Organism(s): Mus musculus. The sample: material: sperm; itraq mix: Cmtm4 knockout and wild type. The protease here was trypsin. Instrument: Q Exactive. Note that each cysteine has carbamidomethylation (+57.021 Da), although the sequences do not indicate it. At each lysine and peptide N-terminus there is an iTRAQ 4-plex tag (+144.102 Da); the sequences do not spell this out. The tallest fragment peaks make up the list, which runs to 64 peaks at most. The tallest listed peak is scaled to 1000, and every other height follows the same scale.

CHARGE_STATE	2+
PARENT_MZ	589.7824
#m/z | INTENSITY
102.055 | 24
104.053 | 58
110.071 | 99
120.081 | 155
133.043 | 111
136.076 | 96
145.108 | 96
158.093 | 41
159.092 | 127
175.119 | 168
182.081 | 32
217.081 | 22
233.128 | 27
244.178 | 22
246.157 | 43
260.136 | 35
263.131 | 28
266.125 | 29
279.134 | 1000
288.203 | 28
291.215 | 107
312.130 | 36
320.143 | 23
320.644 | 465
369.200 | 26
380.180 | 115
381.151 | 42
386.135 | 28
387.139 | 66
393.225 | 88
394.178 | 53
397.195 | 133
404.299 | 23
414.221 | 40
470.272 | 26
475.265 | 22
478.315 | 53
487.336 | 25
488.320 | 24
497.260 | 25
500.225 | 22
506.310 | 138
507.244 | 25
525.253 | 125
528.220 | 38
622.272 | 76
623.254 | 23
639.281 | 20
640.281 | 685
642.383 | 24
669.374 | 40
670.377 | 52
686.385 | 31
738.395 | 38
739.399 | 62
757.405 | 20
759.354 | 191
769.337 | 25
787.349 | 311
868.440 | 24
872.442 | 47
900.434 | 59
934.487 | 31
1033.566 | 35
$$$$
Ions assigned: {"immonium H": 110.071, "immonium F": 120.081, "immonium Y": 136.076, "whole tag": 145.108, "y1": 182.081, "b1": 260.136, "int(HQ)": 266.125, "y2": 279.134, "b4-17(2+)": 312.130, "b4(2+)": 320.644, "a2": 369.200, "int(HQD)": 381.151, "b5(2+)": 394.178, "b2": 397.195, "a3": 497.260, "b3-18": 507.244, "b3": 525.253, "int(HQDF)": 528.220, "b4-18": 622.272, "b4-17": 623.254, "b4": 640.281, "a5": 759.354, "b5-18": 769.337, "b5": 787.349, "a6": 872.442, "b6": 900.434}
Peptide candidates:
1. DHQDFLPY, probability 0.99
Chemical formula: C52[13C]3H75N12[15N]O16; Explained intensity: 68%; Cleavages seen: 7 of 7; From protein: Epididymis-specific alpha-mannosidase (Man2b2, O54782); Protein positions: 343-350; Taxon: Mus musculus; Cleavage: one end was not made by the enzyme; Residues the ladder does not order: none